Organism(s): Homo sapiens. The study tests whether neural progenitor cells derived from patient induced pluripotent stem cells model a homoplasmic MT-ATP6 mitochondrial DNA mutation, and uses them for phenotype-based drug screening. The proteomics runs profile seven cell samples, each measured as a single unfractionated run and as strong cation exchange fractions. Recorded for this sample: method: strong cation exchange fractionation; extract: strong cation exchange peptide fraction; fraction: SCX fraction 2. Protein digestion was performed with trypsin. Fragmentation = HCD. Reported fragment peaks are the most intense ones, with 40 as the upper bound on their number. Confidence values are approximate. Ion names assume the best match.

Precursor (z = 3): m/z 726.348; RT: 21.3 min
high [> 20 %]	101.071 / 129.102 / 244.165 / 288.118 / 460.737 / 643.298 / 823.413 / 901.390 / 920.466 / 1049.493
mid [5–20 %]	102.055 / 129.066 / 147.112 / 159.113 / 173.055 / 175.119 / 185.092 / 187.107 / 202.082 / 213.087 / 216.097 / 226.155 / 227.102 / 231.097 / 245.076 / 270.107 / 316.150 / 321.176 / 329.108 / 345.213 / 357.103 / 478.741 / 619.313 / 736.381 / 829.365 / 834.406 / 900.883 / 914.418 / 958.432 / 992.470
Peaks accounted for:
147.112 → y1
321.176 → y3
736.381 → y8
823.413 → y9
920.466 → y10
460.737 → y10²⁺
187.107 → b2
914.418 → b9
129.102 → y1-H2O
159.113 → a2
101.071 → imm. Q
Sequence: VSNPKTN[+0.9840]GDSQQPSSSGLASSK
Posterior probability: 70%
Other contenders: VSN[+0.9840]PKTNGDSQQPSSSGLASSK (prob. 15%)
Localization is not certain.
Organism: Homo sapiens; Observed mass: 2176.022 Da